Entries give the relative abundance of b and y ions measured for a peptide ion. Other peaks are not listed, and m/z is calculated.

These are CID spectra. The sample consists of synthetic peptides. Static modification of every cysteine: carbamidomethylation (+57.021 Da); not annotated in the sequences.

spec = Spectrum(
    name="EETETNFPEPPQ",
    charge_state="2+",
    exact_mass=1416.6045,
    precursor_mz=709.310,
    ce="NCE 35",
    peak_mz=[244.129, 259.092, 341.182, 360.140, 470.225, 489.183, 567.277, 590.230, 714.346, 828.389, 851.342, 929.436, 948.395, 1058.479, 1077.437, 1159.527, 1174.490, 1271.543, 1288.569],
    h=[16, 2, 95, 2, 3, 10, 100, 11, 39, 15, 86, 14, 2, 3, 63, 1, 2, 8, 1],
    annotation=["y2", "b2", "y3", "b3", "y4", "b4", "y5", "b5", "y6", "y7", "b7", "y8", "b8", "y9", "b9", "y10", "b10", "b11", "y11"]
)

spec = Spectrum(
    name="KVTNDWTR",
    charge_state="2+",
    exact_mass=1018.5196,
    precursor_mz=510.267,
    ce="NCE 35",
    peak_mz=[175.119, 222.134, 228.171, 276.167, 289.140, 329.218, 346.162, 372.687, 396.685, 423.211, 443.261, 446.220, 462.246, 558.288, 577.273, 691.316, 744.367, 792.363, 845.415, 891.432],
    h=[2, 1, 5, 3, 1, 2, 1, 4, 2, 1, 2, 2, 37, 19, 7, 12, 3, 100, 4, 59],
    annotation=["y1", "b4²⁺", "b2", "y2", "y4²⁺", "b3", "y5²⁺", "b6²⁺", "y6²⁺", "b7²⁺", "b4", "y7²⁺", "y3", "b5", "y4", "y5", "b6", "y6", "b7", "y7"]
)

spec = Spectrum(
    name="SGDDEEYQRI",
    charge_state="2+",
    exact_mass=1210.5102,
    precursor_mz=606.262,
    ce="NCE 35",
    peak_mz=[260.088, 288.203, 375.115, 416.262, 419.209, 476.722, 504.157, 534.236, 540.715, 562.746, 579.325, 633.200, 708.367, 796.263, 837.410, 924.322, 952.437, 1067.464, 1080.423, 1124.485],
    h=[15, 48, 27, 51, 1, 6, 17, 9, 100, 12, 84, 21, 64, 21, 32, 19, 20, 6, 5, 1],
    annotation=["b3", "y2", "b4", "y3", "y6²⁺", "y7²⁺", "b5", "y8²⁺", "b9²⁺", "y9²⁺", "y4", "b6", "y5", "b7", "y6", "b8", "y7", "y8", "b9", "y9"]
)

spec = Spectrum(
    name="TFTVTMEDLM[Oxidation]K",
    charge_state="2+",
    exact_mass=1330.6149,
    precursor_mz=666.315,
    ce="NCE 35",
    peak_mz=[249.123, 294.148, 350.171, 407.232, 442.199, 449.239, 522.259, 542.257, 550.287, 615.791, 651.302, 681.328, 782.342, 810.370, 883.390, 925.397, 982.458, 1038.481, 1083.506, 1185.517],
    h=[20, 5, 10, 6, 1, 11, 25, 12, 9, 2, 38, 5, 46, 8, 100, 6, 27, 2, 76, 9],
    annotation=["b2", "y2", "b3", "y3", "y7²⁺", "b4", "y4", "y9²⁺", "b5", "y10²⁺", "y5", "b6", "y6", "b7", "y7", "b8", "y8", "b9", "y9", "b10"]
)

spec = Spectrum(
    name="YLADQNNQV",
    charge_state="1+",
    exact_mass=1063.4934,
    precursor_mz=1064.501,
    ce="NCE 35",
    peak_mz=[348.192, 360.188, 463.219, 474.231, 591.277, 602.289, 705.320, 717.316, 788.353, 819.363, 901.437, 947.422],
    h=[1, 3, 5, 11, 17, 18, 23, 24, 36, 36, 4, 100],
    annotation=["b3", "y3", "b4", "y4", "b5", "y5", "b6", "y6", "y7", "b7", "y8", "b8"]
)

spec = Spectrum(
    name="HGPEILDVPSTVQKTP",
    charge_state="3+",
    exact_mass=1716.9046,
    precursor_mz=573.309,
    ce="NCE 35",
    peak_mz=[173.110, 195.088, 211.095, 217.118, 237.140, 324.179, 337.198, 345.213, 381.693, 421.183, 429.240, 431.227, 473.272, 478.774, 479.753, 523.269, 573.793, 592.830, 623.327, 647.351, 649.372, 673.388, 687.357, 751.404, 760.420, 762.378, 762.419, 801.928, 857.473, 861.446, 956.541, 958.499, 1045.531, 1071.568, 1245.647, 1373.706],
    h=[1, 1, 1, 1, 1, 1, 1, 2, 1, 1, 6, 9, 1, 1, 1, 1, 1, 1, 2, 1, 1, 1, 4, 5, 1, 6, 6, 100, 3, 7, 1, 1, 1, 1, 1, 1],
    annotation=["y3²⁺", "b2", "b4²⁺", "y2", "y4²⁺", "b6²⁺", "y6²⁺", "y3", "b7²⁺", "b4", "y8²⁺", "b8²⁺", "y4", "y9²⁺", "b9²⁺", "b10²⁺", "b11²⁺", "y11²⁺", "b12²⁺", "b6", "y12²⁺", "y6", "b13²⁺", "b14²⁺", "y7", "b7", "y14²⁺", "b15²⁺", "y8", "b8", "y9", "b9", "b10", "y10", "b12", "b13"]
)

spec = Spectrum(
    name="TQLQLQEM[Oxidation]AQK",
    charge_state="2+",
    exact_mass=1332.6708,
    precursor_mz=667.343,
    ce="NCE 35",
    peak_mz=[230.114, 275.171, 343.198, 346.208, 432.218, 471.256, 493.244, 496.247, 552.790, 584.340, 616.819, 622.286, 712.399, 750.345, 841.441, 863.429, 988.477, 991.488, 1059.514, 1104.572, 1187.573],
    h=[39, 6, 26, 15, 3, 29, 25, 4, 67, 28, 9, 55, 19, 60, 11, 77, 14, 62, 12, 100, 33],
    annotation=["b2", "y2", "b3", "y3", "y7²⁺", "b4", "y4", "y8²⁺", "y9²⁺", "b5", "y10²⁺", "y5", "b6", "y6", "b7", "y7", "b8", "y8", "b9", "y9", "b10"]
)

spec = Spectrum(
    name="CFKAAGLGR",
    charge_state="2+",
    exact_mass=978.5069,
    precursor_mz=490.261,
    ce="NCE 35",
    peak_mz=[175.119, 232.140, 237.145, 254.123, 289.641, 308.106, 318.152, 336.711, 345.224, 402.246, 403.205, 410.245, 436.201, 473.283, 507.238, 544.320, 578.276, 635.297, 672.415, 748.381, 805.403, 819.484],
    h=[3, 5, 1, 1, 1, 17, 1, 17, 5, 29, 5, 8, 9, 61, 14, 100, 12, 4, 62, 4, 3, 2],
    annotation=["y1", "y2", "y5²⁺", "b4²⁺", "b5²⁺", "b2", "b6²⁺", "y7²⁺", "y3", "y4", "b8²⁺", "y8²⁺", "b3", "y5", "b4", "y6", "b5", "b6", "y7", "b7", "b8", "y8"]
)

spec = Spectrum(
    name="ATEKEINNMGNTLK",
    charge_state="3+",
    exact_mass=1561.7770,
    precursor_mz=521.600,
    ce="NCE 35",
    peak_mz=[147.113, 173.092, 181.126, 238.147, 260.197, 266.658, 280.140, 302.135, 332.178, 336.682, 361.245, 389.200, 393.703, 430.230, 446.221, 450.725, 475.287, 502.763, 516.245, 532.309, 544.756, 559.272, 567.285, 601.777, 631.332, 652.301, 663.349, 672.356, 695.853, 708.843, 746.377, 777.392, 786.399, 891.435, 900.442, 1004.519, 1031.483, 1088.504, 1133.562, 1303.595],
    h=[1, 6, 1, 1, 1, 1, 1, 1, 4, 1, 2, 10, 6, 2, 8, 36, 3, 20, 1, 100, 1, 2, 1, 1, 7, 3, 16, 8, 56, 2, 4, 10, 8, 1, 16, 1, 1, 1, 1, 1],
    annotation=["y1", "b2", "y3²⁺", "y4²⁺", "y2", "y5²⁺", "b5²⁺", "b3", "y6²⁺", "b6²⁺", "y3", "y7²⁺", "b7²⁺", "b4", "y8²⁺", "b8²⁺", "y4", "y9²⁺", "b9²⁺", "y5", "b10²⁺", "b5", "y10²⁺", "b11²⁺", "y11²⁺", "b12²⁺", "y6", "b6", "y12²⁺", "b13²⁺", "y13²⁺", "y7", "b7", "y8", "b8", "y9", "b9", "b10", "y10", "b12"]
)

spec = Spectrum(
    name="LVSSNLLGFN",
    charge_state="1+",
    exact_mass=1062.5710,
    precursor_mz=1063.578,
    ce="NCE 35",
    peak_mz=[450.235, 501.267, 563.319, 614.351, 677.362, 727.435, 764.394, 784.456, 851.426, 931.525, 950.494],
    h=[5, 8, 8, 31, 4, 61, 3, 22, 21, 100, 1],
    annotation=["y4", "b5", "y5", "b6", "y6", "b7", "y7", "b8", "y8", "b9", "y9"]
)

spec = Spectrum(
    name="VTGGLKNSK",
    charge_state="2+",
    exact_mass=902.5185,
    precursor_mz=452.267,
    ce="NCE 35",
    peak_mz=[147.113, 201.123, 234.145, 258.145, 278.676, 295.187, 315.166, 323.698, 335.698, 348.188, 352.208, 379.214, 402.732, 428.250, 476.283, 556.345, 589.367, 646.388, 670.388, 703.410, 757.420, 804.457],
    h=[3, 15, 3, 1, 1, 1, 2, 2, 1, 8, 55, 2, 100, 6, 6, 9, 4, 6, 3, 61, 7, 9],
    annotation=["y1", "b2", "y2", "b3", "b6²⁺", "y5²⁺", "b4", "y6²⁺", "b7²⁺", "y3", "y7²⁺", "b8²⁺", "y8²⁺", "b5", "y4", "b6", "y5", "y6", "b7", "y7", "b8", "y8"]
)

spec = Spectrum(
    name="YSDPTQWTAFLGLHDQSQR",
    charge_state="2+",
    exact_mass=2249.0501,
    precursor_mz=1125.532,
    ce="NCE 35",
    peak_mz=[366.130, 390.210, 463.182, 518.268, 527.275, 564.230, 633.295, 636.328, 692.289, 770.354, 779.892, 809.388, 866.902, 878.368, 883.438, 894.445, 940.460, 942.971, 974.447, 979.416, 1000.485, 1038.477, 1050.453, 1053.544, 1197.521, 1200.612, 1271.649, 1310.605, 1367.627, 1372.697, 1480.711, 1558.776, 1617.770, 1686.835, 1732.797, 1787.882, 1860.855],
    h=[3, 5, 2, 26, 3, 2, 19, 10, 7, 41, 10, 6, 15, 11, 30, 1, 100, 65, 6, 52, 15, 9, 58, 50, 14, 47, 23, 15, 4, 38, 6, 25, 7, 5, 10, 2, 2],
    annotation=["b3", "y3", "b4", "y4", "y9²⁺", "b5", "y5", "y11²⁺", "b6", "y6", "y13²⁺", "b14²⁺", "b15²⁺", "b7", "y7", "y15²⁺", "y8", "y16²⁺", "b17²⁺", "b8", "y17²⁺", "b18²⁺", "b9", "y9", "b10", "y10", "y11", "b11", "b12", "y12", "b13", "y13", "b14", "y14", "b15", "y15", "b16"]
)

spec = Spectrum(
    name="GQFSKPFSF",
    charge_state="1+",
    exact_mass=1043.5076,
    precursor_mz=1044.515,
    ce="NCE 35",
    peak_mz=[333.156, 400.187, 420.188, 497.239, 548.283, 625.334, 645.336, 712.366, 792.404, 859.435, 879.436, 987.493],
    h=[25, 1, 60, 29, 36, 30, 6, 32, 35, 34, 100, 1],
    annotation=["b3", "y3", "b4", "y4", "b5", "y5", "b6", "y6", "b7", "y7", "b8", "y8"]
)

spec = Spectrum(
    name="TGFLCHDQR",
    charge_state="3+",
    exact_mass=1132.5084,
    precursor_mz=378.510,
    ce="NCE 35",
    peak_mz=[152.092, 159.076, 175.119, 278.135, 303.178, 306.145, 358.151, 414.693, 416.176, 418.204, 419.229, 480.206, 488.227, 516.738, 555.263, 579.260, 715.294, 716.318, 828.378, 831.345],
    h=[1, 11, 1, 2, 21, 5, 12, 30, 12, 2, 1, 1, 100, 47, 2, 1, 1, 1, 1, 1],
    annotation=["y2²⁺", "b2", "y1", "y4²⁺", "y2", "b3", "y5²⁺", "y6²⁺", "b7²⁺", "y3", "b4", "b8²⁺", "y7²⁺", "y8²⁺", "y4", "b5", "y5", "b6", "y6", "b7"]
)